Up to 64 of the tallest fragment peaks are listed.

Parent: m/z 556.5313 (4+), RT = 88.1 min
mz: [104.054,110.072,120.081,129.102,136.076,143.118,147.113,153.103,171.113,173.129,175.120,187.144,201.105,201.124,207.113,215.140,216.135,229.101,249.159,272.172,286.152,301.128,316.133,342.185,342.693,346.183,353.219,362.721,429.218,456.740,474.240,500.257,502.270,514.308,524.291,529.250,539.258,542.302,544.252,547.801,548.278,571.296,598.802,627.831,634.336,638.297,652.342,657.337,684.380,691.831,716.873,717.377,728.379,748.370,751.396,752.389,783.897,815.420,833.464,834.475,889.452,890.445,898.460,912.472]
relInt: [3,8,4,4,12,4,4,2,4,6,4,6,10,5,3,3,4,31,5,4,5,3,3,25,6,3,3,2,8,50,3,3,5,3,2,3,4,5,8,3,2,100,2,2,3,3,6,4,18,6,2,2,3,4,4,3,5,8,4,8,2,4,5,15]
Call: HYTAAIALDAHNH(cam)VLYSNR
Posterior probability: 40%
Next best: HYTAAIALDAH(cam)NHVLYSNR (confidence 35%)
Precursor neutral mass: 2222.096 Da
Assignments, assuming the first: 110.072: imm H | 136.076: imm Y | 175.120: y1 | 301.128: b2 | 539.258: y4 | 544.252: b5 | 598.802: y9^2 | 634.336: y5-H2O | 652.342: y5 | 657.337: b6 | 691.831: y11^2 | 728.379: b7 | 748.370: y12^2 | 783.897: y13^2

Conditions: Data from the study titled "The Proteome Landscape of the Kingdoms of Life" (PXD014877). Recorded for this sample: organism: Gallus gallus; fraction: high-pH fraction 7. The sample was digested using trypsin. Fragmentation: HCD; instrument: Q Exactive.